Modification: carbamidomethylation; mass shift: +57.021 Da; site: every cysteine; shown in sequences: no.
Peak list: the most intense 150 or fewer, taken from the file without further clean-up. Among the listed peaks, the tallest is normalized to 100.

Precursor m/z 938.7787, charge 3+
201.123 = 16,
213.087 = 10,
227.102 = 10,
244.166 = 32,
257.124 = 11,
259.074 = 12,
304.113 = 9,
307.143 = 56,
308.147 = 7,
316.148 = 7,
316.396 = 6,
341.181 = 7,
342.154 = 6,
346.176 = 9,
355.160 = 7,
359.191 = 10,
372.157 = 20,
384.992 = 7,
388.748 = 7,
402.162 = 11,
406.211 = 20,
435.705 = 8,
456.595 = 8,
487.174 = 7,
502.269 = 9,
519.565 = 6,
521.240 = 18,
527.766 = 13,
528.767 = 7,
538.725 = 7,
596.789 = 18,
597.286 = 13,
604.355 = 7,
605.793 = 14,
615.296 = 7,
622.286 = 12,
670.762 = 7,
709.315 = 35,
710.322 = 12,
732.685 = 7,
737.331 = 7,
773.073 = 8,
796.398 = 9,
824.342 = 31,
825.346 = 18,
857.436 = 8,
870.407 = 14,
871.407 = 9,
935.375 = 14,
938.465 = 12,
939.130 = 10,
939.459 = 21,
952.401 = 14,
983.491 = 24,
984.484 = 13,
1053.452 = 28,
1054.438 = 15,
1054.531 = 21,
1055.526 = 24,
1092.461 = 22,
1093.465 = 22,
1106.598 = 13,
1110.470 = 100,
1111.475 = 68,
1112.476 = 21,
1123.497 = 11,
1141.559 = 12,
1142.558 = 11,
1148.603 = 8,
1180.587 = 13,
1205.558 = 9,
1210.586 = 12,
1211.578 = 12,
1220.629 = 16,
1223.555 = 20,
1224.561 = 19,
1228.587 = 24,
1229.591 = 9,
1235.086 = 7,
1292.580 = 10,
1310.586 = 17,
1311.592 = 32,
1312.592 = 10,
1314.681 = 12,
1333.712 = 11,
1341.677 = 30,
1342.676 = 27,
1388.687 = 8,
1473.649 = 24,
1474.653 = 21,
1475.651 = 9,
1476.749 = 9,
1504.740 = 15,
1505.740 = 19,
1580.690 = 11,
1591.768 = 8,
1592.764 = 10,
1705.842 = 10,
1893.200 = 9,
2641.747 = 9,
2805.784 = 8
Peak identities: 201.12 [int. SL] | 257.12 [b3] | 304.11 [int. DST] | 307.14 [y2] | 308.15 [y2 isotope] | 316.15 [int. TDV] | 355.16 [y6(2+)] | 359.19 [int. IASS] | 372.16 [b4] | 402.16 [int. GTQD] | 406.21 [y3] | 435.71 [b8(2+)] | 487.17 [b5] | 521.24 [y4] | 527.77 [b10(2+)] | 605.79 [b12-H2O(2+)] | 622.29 [y5] | 709.32 [y6] | 710.32 [y6 isotope] | 737.33 [y13(2+)] | 796.40 [b15(2+)] | 824.34 [y7] | 825.35 [y7 isotope] | 870.41 [b8] | 871.41 [b8 isotope] | 935.38 [y8-NH3] | 952.40 [y8] | 983.49 [b9] | 1053.45 [y9] | 1054.53 [b10] | 1055.53 [b10 isotope] | 1092.46 [y10-H2O] | 1093.47 [y10-H2O isotope] | 1110.47 [y10] | 1111.48 [y10 isotope] | 1112.48 [y10 2nd isotope] | 1141.56 [b11] | 1142.56 [b11 isotope] | 1205.56 [y11-H2O] | 1210.59 [b12-H2O] | 1223.56 [y11] | 1224.56 [y11 isotope] | 1228.59 [b12] | 1229.59 [b12 isotope] | 1292.58 [y12-H2O] | 1310.59 [y12] | 1341.68 [b13] | 1342.68 [b13 isotope] | 1473.65 [y13] | 1474.65 [y13 isotope] | 1475.65 [y13 2nd isotope] | 1476.75 [a14] | 1504.74 [b14] | 1505.74 [b14 isotope] | 1591.77 [b15] | 1592.76 [b15 isotope]
Best candidate: NAADDINRIASSLYSLGTQDSTDVCK - 0.99
PTMs: only the fixed ones | Calculated mass: 2813.3138 Da | Share of listed intensity explained: 68% | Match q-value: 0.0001 | Protein match: Sorting nexin (SNX6, A0A671YHQ5) | Protein's organism: Sparus aurata

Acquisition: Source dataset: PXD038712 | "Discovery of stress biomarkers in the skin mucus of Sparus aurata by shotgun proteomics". Organism(s): Sparus aurata. Proteolysis was carried out with trypsin. For these measurements the instrument was Q Exactive.